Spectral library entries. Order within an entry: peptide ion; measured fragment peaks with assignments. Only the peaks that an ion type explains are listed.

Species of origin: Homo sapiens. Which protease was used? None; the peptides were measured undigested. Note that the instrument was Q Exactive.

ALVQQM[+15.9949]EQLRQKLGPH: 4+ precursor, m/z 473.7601
101.070 11 imm Q
102.056 11 imm E
110.072 26 imm H
156.077 20 y1
157.134 100 a2
185.129 39 b2
185.165 8 LV-CO internal
213.161 6 LV internal
228.135 17 VQ internal
253.129 9 y2
310.152 14 y3
418.250 5 y7^2+
423.237 8 y4
1076.633 15 y9
1205.674 23 y10
1352.715 32 y11
1416.780 39 y12-CH4SO
1462.749 22 y12-H2O
1463.752 47 y12-NH3
1480.764 81 y12
1590.810 94 y13-H2O
1608.828 55 y13
1707.899 15 y14
ID confidence: firm

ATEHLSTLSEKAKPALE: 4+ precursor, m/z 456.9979
102.056 17 imm E
110.072 60 imm H
130.051 11 y1-H2O
145.098 19 a2
148.061 34 y1
173.093 13 b2
261.145 12 y2
368.157 17 TEH internal
429.237 13 y4
628.368 17 y6
747.397 12 b14^2+
756.466 12 y7
972.540 22 y9
1273.704 35 y12
1386.786 43 y13
1505.833 10 y14-H2O
1523.844 100 y14
1634.881 52 y15-H2O
1652.895 24 y15
1735.927 20 y16-H2O
1753.938 100 y16
ID confidence: firm

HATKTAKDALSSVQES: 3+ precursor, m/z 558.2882
102.056 20 imm E
106.051 42 y1
110.072 39 imm H
181.109 12 a2
201.124 5 LS internal
209.104 54 b2
217.083 77 y2-H2O
228.135 20 VQ internal
235.093 14 y2
258.110 16 QE internal
310.152 7 b3
345.142 16 y3-H2O
346.126 7 y3-NH3
363.154 7 y3
462.747 7 b9^2+
523.268 6 y10-H2O^2+
553.802 7 b11-H2O^2+
610.325 5 b6
710.884 7 b14-H2O^2+
1096.612 17 a11
1124.609 18 b11
1193.637 50 b12-H2O
1211.646 100 b12
1292.696 44 b13-H2O
1310.709 77 b13
1438.769 56 b14
ID confidence: firm